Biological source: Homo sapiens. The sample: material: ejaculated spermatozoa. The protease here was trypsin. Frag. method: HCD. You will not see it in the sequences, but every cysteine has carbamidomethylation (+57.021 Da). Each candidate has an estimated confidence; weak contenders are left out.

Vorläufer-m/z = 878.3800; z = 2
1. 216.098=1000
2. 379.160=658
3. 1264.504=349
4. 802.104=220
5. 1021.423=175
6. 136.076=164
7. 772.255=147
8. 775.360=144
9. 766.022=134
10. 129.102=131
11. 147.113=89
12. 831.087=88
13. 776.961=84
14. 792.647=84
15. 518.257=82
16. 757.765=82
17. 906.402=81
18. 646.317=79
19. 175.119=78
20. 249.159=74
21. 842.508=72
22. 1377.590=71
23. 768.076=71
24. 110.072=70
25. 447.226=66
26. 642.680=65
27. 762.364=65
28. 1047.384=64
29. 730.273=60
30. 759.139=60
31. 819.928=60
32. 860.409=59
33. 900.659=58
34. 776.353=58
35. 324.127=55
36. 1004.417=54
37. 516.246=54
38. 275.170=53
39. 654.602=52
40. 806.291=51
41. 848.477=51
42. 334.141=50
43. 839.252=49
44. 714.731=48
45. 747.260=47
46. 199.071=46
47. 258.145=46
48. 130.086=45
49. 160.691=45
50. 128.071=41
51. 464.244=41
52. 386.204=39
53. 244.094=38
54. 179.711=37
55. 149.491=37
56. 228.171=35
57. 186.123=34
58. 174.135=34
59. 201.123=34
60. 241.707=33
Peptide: TNYINEN[+0.9840]MEQNEQK (confidence 0.98)
Modifications: deamidation on N7
Formula: C71H110N20O30S
Error: +2.1 ppm
Explained intensity: 55%
Cleavages seen: 10 of 13
Source protein: Leucine-rich repeat-containing protein 37B (LRRC37B, Q96QE4)
Location: 873-886
Precursor neutral mass: 1754.745 Da
Residues the ladder does not order: T1-N2, N5-E6, N11-E12
What each peak is: {"y1": 147.113, "y2": 275.170, "y4": 518.257, "y5": 646.317, "y6": 775.360, "y7": 906.402, "y8": 1021.423, "y10": 1264.504, "y11": 1377.590, "b2": 216.098, "b3": 379.160, "y1-H2O": 129.102, "y1-NH3": 130.086, "y2-NH3": 258.145, "y3-H2O": 386.204, "b2-NH3": 199.071, "NE internal": 244.094, "immonium Y": 136.076}